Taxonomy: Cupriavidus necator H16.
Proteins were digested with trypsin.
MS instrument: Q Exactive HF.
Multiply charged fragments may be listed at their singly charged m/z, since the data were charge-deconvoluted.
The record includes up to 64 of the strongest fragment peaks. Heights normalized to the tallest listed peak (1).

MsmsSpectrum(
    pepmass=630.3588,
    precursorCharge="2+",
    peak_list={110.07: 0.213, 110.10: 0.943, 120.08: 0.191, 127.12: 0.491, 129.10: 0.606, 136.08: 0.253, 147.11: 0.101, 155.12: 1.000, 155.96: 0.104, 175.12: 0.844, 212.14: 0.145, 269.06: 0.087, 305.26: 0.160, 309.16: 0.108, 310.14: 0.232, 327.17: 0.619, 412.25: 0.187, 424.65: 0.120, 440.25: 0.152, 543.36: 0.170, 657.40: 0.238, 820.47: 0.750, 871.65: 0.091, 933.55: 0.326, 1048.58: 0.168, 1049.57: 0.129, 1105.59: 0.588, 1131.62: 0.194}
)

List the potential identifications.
{"[Delta:H(2)C(2)]-KGDIYNAVVVR": "90%"}

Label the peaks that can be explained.
127.12 → a1
136.08 → imm. Y
155.12 → b1
175.12 → y1
212.14 → b2
309.16 → b3-H2O
310.14 → b3-NH3
327.17 → b3
412.25 → a4
440.25 → b4
543.36 → y5
657.40 → y6
820.47 → y7
933.55 → y8
1048.58 → y9
1105.59 → y10

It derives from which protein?
Large ribosomal subunit protein uL14 (rplN, Q0K629), residues 54 to 64.

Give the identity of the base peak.
The peak at m/z 155.12 is assigned to b1, which represents the first residue (K), charge 1+.

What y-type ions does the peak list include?
y1, y5, y6, y7, y8, y9 and y10.

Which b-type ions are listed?
b1, b2, b3 and b4.